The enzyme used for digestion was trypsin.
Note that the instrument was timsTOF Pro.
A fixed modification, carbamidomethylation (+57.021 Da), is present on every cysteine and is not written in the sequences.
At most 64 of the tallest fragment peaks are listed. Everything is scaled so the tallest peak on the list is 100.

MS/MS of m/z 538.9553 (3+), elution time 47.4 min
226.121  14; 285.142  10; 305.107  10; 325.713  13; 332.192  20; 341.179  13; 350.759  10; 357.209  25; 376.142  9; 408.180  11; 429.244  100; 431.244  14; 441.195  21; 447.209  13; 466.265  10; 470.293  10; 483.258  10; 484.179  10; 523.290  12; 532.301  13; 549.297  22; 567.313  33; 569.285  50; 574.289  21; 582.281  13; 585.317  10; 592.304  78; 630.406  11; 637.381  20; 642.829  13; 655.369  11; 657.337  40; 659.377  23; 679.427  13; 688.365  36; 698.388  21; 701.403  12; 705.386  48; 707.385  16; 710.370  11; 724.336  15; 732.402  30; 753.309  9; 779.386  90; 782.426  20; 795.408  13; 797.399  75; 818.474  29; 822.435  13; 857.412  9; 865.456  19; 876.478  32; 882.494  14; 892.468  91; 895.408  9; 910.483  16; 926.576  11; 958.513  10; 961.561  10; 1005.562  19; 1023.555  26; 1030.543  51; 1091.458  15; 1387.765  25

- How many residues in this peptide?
  The peptide is 14 residues long.

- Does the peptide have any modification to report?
  No.

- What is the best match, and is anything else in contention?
  EVIKDPDLIYPGQK
Probability correct: 99%

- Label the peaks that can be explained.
  332.192 (y3); 341.179 (int KDP); 357.209 (int IKD); 429.244 (y4); 441.195 (int DPDL); 470.293 (b4); 567.313 (b5-H2O); 585.317 (b5); 592.304 (y5); 688.365 (y6-NH3); 705.386 (y6); 779.386 (b7-H2O); 797.399 (b7); 818.474 (y7); 892.468 (b8-H2O); 910.483 (b8); 1005.562 (b9-H2O); 1023.555 (b9); 1030.543 (y9)

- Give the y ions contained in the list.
  y3, y4, y5, y6, y7 and y9.